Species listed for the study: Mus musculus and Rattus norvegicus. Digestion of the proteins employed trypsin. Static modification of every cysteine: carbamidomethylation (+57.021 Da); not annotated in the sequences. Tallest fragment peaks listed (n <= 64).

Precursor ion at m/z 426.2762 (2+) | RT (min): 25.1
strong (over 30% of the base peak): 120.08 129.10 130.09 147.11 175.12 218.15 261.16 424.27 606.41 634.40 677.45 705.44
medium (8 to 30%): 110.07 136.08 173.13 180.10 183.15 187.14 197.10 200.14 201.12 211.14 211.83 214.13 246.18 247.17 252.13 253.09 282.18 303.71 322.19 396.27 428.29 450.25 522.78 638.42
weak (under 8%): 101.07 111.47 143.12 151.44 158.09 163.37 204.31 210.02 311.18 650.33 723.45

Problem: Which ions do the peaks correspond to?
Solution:
y1-H2O	129.10
y1-NH3	130.09
y1	147.11
internal PL-CO	183.15
b2-NH3	197.10
y2-H2O	200.14
y2-NH3	201.12
internal PL	211.14
b2	214.13
y2	218.15
b5++	261.16
internal PLA	282.18
b3	311.18
a4	396.27
b4	424.27
y4	428.29
a6	606.41
b6	634.40
y6	638.42
a7	677.45
b7	705.44

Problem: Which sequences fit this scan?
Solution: GRPLPLAK, secure